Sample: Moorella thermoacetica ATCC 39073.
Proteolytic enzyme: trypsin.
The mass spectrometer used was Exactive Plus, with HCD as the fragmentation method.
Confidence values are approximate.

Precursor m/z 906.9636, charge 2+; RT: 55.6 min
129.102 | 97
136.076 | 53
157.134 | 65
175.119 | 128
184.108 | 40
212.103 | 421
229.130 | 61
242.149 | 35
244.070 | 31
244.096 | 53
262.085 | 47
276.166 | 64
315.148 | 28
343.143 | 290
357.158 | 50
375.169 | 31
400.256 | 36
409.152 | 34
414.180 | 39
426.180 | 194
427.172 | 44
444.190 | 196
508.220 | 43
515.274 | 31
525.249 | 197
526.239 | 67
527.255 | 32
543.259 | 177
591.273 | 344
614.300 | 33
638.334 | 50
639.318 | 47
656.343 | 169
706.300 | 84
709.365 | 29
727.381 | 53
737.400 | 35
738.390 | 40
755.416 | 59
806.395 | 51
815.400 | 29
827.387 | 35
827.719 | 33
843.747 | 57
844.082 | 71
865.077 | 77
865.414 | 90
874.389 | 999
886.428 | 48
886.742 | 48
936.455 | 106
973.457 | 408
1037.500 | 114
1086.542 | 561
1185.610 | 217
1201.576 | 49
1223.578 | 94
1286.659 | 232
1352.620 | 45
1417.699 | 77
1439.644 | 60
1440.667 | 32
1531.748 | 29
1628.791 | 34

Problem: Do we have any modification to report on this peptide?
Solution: No reportable modification.

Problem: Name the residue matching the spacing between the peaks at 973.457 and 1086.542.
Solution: It works out to 113.085, which fits leucine or isoleucine (L/I) (residue mass 113.084).

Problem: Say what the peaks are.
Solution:
175.12 → y1 +R
276.17 → y2 +T
591.27 → y5 +GEE
706.30 → y6 +D
874.39 → y8 +PA
973.46 → y9 +V
1086.54 → y10 +I
1185.61 → y11 +V
1286.66 → y12 +T
1417.70 → y13 +M
1531.75 → y14 +N
1628.79 → y15 +P
727.38 → b7
806.40 → y15-NH3(2+)
157.13 → a2
184.11 → int(PN-CO)
212.10 → int(PN)
343.14 → int(PNM)
444.19 → int(PNMT)
543.26 → int(PNMTV)
656.34 → int(PNMTVI)

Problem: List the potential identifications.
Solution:
1) AIPNMTVIVPADGEETR [0.99]

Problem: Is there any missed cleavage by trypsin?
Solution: Missed sites: 0.

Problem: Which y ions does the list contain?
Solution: y1, y2, y5, y6, y8, y9, y10, y11, y12, y13, y14 and y15.

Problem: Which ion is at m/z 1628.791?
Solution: m/z 1628.791 is due to y15, that is, the last 15 residues (PNMTVIVPADGEETR), charge 1+.

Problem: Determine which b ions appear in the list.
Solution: b7.